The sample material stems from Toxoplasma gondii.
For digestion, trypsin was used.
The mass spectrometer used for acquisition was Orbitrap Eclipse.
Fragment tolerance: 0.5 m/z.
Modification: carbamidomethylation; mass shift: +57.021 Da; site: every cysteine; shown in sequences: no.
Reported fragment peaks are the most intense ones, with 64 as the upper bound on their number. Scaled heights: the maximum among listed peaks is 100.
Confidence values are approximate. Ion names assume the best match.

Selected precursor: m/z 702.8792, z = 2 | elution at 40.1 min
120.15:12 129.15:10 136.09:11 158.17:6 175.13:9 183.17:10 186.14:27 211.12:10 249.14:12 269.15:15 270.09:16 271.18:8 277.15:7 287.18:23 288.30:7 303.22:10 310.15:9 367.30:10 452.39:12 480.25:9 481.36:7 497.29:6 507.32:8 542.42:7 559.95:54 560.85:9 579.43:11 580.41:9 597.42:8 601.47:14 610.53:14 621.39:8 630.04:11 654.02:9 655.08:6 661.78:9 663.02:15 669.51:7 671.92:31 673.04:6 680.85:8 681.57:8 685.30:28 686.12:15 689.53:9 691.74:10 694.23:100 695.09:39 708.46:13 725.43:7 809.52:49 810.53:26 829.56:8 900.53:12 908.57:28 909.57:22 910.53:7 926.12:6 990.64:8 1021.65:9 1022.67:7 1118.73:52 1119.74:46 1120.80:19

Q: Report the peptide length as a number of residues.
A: 12 amino acid residues.

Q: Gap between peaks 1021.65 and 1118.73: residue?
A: That is a gap of 97.08, so it matches proline (P) (residue mass 97.05).

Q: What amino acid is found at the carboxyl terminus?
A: Lysine [K].

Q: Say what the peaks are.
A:
303.22  y2
579.43  y4
708.46  y5
809.52  y6
908.57  y7
1021.65  y8
1118.73  y9
559.95  y9++
610.53  y10++
186.14  b2
287.18  b3
497.29  b5
129.15  y1-H2O
269.15  b3-H2O
270.09  b3-NH3
367.30  b4-NH3
480.25  b5-NH3
158.17  a2
669.51  a7
630.04  b11++ or y11-H2O++
694.23  p-H2O++
120.15  Imm-F
810.53  y6 13C
1022.67  y8 13C
1119.74  y9 13C

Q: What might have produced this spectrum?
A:
1. QGTPLVTEFERK (near certain)

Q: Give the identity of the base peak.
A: The ion p-H2O++ gives the peak at m/z 694.23; it corresponds to the whole peptide after loss of water.